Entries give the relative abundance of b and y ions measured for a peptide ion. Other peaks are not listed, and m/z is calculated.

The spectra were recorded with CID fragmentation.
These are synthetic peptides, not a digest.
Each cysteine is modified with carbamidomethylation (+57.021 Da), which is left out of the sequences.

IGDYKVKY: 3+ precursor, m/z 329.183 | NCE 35
{350.705, 100} (y5²⁺)|{436.729, 50} (y7²⁺)|{286.140, 32} (b3)|{409.245, 3} (y3)|{182.081, 2} (y1)|
{408.219, 2} (y6²⁺)|{171.113, 1} (b2)

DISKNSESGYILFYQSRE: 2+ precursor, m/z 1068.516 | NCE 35
{829.384, 100} (y6)|{942.468, 97} (y7)|{682.315, 83} (y5)|{1011.002, 71} (y17²⁺)|{954.460, 67} (y16²⁺)|
{1362.669, 56} (y11)|{1692.786, 36} (y14)|{910.944, 33} (y15²⁺)|{1275.637, 32} (y10)|{1578.743, 32} (y13)|
{1055.552, 31} (y8)|{519.252, 23} (y4)|{994.989, 23} (b17²⁺)|{1307.648, 21} (b12)|{1454.716, 20} (b13)|
{1194.564, 19} (b11)|{1218.615, 16} (y9)|{1491.711, 15} (y12)|{774.363, 10} (b7)|{391.194, 9} (y3)|
{558.288, 9} (b5)|{1617.780, 9} (b14)|{541.243, 6} (b10²⁺)|{861.395, 5} (b8)|{1081.480, 5} (b10)|
{1745.838, 5} (b15)|{645.320, 4} (b6)|{846.897, 3} (y14²⁺)|{918.416, 3} (b9)|{444.245, 2} (b4)|
{597.786, 2} (b11²⁺)|{609.811, 2} (y9²⁺)|{746.359, 2} (y12²⁺)|{809.393, 2} (b14²⁺)|{459.712, 1} (b9²⁺)|
{654.328, 1} (b12²⁺)|{681.838, 1} (y11²⁺)|{873.423, 1} (b15²⁺)|{916.939, 1} (b16²⁺)|{1820.881, 1} (y15)

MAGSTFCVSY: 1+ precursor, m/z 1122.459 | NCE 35
{941.386, 100} (b9)|{854.354, 81} (b8)|{920.382, 25} (y8)|{755.285, 21} (b7)|{675.281, 19} (y5)|
{528.212, 17} (y4)|{595.254, 17} (b6)|{776.328, 8} (y6)|{448.186, 7} (b5)|{347.138, 4} (b4)|
{863.360, 4} (y7)|{991.419, 4} (y9)

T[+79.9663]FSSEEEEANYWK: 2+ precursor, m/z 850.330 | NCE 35
{610.298, 100} (y4)|{1068.463, 91} (y8)|{686.289, 88} (y11²⁺)|{810.378, 64} (y6)|{681.336, 63} (y5)|
{496.255, 61} (y3)|{939.421, 50} (y7)|{1371.570, 47} (y11)|{1284.538, 44} (y10)|{333.192, 40} (y2)|
{329.090, 33} (b2)|{416.122, 26} (b3)|{1367.468, 24} (b11)|{632.196, 19} (b5)|{761.239, 18} (b6)|
{1090.361, 17} (b9)|{759.823, 16} (y12²⁺)|{1197.506, 16} (y9)|{1204.404, 16} (b10)|{1553.547, 14} (b12)|
{503.154, 8} (b4)|{534.735, 8} (y8²⁺)|{405.693, 6} (y6²⁺)|{599.257, 6} (y9²⁺)|{642.773, 6} (y10²⁺)|
{1019.324, 6} (b8)|{470.214, 4} (y7²⁺)|{890.282, 4} (b7)|{1518.638, 1} (y12)